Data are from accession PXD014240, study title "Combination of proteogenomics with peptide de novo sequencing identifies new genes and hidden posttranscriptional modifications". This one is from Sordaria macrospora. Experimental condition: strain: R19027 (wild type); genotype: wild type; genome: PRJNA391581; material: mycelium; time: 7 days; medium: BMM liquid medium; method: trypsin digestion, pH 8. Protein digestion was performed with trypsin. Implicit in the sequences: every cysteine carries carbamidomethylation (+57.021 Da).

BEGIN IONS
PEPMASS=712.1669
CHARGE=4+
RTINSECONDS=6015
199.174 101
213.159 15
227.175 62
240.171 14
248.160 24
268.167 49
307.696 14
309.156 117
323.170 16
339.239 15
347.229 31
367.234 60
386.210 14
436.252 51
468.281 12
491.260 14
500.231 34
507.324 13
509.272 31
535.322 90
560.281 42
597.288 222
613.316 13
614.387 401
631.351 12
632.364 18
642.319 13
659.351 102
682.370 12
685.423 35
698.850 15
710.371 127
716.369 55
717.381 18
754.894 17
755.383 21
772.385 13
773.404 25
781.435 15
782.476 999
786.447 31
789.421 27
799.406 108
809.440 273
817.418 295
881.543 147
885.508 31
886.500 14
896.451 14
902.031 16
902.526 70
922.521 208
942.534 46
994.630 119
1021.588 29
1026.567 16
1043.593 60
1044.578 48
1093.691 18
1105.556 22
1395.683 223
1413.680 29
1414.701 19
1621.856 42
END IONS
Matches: {"ILPPNPPGVGTPPSSLDIVIVPAPGIVTK": "confident, 99%"}
Theoretical neutral mass: 2844.6365 Da | Matched intensity: 59% | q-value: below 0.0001 | Source protein: DUF7779 domain-containing protein (SMACR_12808, A0A8S8ZJ90) | Protein's organism: Sordaria macrospora | Precursor neutral mass: 2844.638 Da | Order taken from the database: P3-N5, P6-G8, P12-I18, P24-I26, T28-K29
Assignments: 213.159 (internal IV), 227.175 (b2), 248.160 (y2), 268.167 (internal VPA), 307.696 (y6++), 309.156 (internal PPN), 323.170 (internal PAPG), 347.229 (y3), 367.234 (internal PGIV), 436.252 (internal PAPGI), 468.281 (internal PGIVT), 500.231 (internal PSSLD), 507.324 (a5), 509.272 (internal PPGVGT), 535.322 (b5), 560.281 (internal PPNPPG), 597.288 (internal PPSSLD), 613.316 (internal PSSLDI), 614.387 (y6), 685.423 (y7), 782.476 (y8), 786.447 (b8), 881.543 (y9), 885.508 (b9), 902.031 (y18++), 942.534 (b10), 994.630 (y10), 1021.588 (y21-H2O++), 1026.567 (b11-NH3), 1043.593 (b11), 1093.691 (y11), 1621.856 (b17-H2O)